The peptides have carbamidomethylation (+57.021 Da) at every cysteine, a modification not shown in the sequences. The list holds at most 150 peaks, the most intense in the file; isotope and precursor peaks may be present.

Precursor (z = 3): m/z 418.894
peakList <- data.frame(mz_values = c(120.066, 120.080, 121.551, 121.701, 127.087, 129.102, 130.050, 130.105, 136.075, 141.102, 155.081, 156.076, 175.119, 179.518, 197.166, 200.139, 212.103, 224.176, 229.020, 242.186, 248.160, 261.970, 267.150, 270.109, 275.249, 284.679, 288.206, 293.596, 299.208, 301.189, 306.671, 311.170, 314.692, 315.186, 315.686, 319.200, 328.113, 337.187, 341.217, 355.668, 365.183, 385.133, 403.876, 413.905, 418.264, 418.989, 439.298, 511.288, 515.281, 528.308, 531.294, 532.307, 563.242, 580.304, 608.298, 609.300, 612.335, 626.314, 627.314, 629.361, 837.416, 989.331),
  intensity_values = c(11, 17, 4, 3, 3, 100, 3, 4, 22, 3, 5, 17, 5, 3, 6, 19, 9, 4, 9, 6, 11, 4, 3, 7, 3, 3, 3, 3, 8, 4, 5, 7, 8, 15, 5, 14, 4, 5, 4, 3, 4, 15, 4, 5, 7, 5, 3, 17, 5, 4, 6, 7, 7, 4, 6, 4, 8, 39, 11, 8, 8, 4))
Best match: KLGPDDPNVAKT
How sure: secure
Molecular formula: C54H91N15O19
Calculated monoisotopic mass: 1253.6616 Da
Matched intensity: 42%
Backbone bonds with an ion: 9 of 11
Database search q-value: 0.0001
From protein: Kinesin light chain 1 (KLC1, Q07866)
Protein positions: 372-383
Assigned peaks: y1 (120.066) | b3-H2O^2+ (141.102) | b2-H2O (224.176) | b2 (242.186) | y2 (248.160) | internal GPD (270.109) | b3 (299.208) | y3-H2O (301.189) | y6-NH3^2+ (306.671) | internal PNV (311.170) | y6^2+ (315.186) | y6^2+ M+1 (315.686) | y3 (319.200) | internal PDD (328.113) | internal GPDD (385.133) | b5 (511.288) | y5-NH3 (515.281) | y5 (532.307) | b6-H2O (608.298) | b6-H2O M+1 (609.300) | y6-NH3 (612.335) | b6 (626.314) | b6 M+1 (627.314) | y6 (629.361) | b8 (837.416)

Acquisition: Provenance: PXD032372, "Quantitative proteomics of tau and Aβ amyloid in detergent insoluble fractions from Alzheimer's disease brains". Species of origin: Homo sapiens. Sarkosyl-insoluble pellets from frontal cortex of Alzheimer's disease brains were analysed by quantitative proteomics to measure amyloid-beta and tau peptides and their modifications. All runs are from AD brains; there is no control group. Sample conditions: material: frontal cortex; clinical group: Alzheimer's disease. Enzymatic digestion was performed using Lys-N. The spectra come from Orbitrap Eclipse, and fragmentation was by HCD.